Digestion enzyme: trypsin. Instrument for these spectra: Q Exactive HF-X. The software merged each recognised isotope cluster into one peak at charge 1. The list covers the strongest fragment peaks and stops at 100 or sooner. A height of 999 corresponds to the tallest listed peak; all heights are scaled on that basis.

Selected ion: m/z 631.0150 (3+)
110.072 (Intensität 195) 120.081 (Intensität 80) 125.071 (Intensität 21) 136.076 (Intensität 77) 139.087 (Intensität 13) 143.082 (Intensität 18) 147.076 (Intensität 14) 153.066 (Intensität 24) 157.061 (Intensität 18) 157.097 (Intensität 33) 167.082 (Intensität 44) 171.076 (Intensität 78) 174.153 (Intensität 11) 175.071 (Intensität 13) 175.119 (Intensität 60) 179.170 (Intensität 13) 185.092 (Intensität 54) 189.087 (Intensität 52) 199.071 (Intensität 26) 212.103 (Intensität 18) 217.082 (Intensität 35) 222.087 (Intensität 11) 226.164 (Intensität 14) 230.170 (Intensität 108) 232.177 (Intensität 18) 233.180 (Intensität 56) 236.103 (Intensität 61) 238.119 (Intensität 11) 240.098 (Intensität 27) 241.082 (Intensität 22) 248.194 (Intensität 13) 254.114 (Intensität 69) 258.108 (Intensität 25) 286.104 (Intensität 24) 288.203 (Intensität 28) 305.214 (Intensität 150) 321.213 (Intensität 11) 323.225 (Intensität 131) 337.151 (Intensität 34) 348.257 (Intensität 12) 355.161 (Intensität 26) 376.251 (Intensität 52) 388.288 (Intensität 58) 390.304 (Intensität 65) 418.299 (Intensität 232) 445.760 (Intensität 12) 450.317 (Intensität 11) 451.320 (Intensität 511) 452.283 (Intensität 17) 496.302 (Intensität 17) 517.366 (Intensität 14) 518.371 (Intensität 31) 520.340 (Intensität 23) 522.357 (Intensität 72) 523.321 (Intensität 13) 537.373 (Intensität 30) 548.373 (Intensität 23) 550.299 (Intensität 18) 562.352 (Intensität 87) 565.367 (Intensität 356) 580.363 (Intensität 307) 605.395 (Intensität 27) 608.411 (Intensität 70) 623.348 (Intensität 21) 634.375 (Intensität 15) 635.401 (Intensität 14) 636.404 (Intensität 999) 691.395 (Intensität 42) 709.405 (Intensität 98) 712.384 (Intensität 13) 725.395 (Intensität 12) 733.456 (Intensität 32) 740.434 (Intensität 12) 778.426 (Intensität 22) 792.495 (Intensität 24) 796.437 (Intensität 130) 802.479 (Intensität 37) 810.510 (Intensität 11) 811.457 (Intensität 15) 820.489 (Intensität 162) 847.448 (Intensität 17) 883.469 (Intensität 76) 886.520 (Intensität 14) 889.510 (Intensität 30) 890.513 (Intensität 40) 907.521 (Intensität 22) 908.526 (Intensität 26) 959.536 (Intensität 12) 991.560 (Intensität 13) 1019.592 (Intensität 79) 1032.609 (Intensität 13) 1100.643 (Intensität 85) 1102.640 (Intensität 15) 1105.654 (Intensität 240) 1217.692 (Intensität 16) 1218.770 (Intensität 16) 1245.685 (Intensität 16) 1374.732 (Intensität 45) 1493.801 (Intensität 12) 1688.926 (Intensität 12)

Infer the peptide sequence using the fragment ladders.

At charge 3+, a precursor m/z of 631.0150 gives a neutral mass of 1890.023 Da.

y ions read from the C-terminal end; the starting point is water plus a proton (19.018):
y1 451.320: +432.302 = K(+304.21)
y2 580.363: +129.043 = E
y3 709.405: +129.042 = E
y4 796.437: +87.032 = S
y5 883.469: +87.032 = S
Delta (MH+ - last y): 1007.56 = an open gap

b ions: N-terminus first, starting mass one proton (1.007):
b1 418.299: +417.292 = L/I with the terminal +304.21
b2 565.367: +147.068 = F
b3 636.404: +71.037 = A
b4 733.456: +97.052 = P
b5 820.489: +87.033 = S
b6 907.521: +87.032 = S

b 907.521 plus y 883.469 differs from the neutral mass plus two protons by 101.05 = T

The match is (tmtpro)-LFAPSSTSSEEK(tmtpro) (calculated mass 1890.023 Da). Note that the steps do not separate L from I.

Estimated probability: 0.99
What each peak is: 120.08 [F immonium]; 147.08 [int SS-CO]; 157.06 [int SS-H2O]; 157.10 [int PS-CO]; 167.08 [int PS-H2O]; 171.08 [int ST-H2O]; 175.07 [int SS]; 185.09 [int PS]; 189.09 [int ST]; 199.07 [int SE-H2O]; 217.08 [int SE]; 226.16 [y1++]; 305.21 [tag ion]; 390.30 [a1]; 418.30 [b1]; 451.32 [y1]; 537.37 [a2]; 562.35 [y2-H2O]; 565.37 [b2]; 580.36 [y2]; 608.41 [a3]; 636.40 [b3]; 691.40 [y3-H2O]; 709.41 [y3]; 733.46 [b4]; 778.43 [y4-H2O]; 792.50 [a5]; 796.44 [y4]; 802.48 [b5-H2O]; 820.49 [b5]; 883.47 [y5]; 889.51 [b6-H2O]; 907.52 [b6]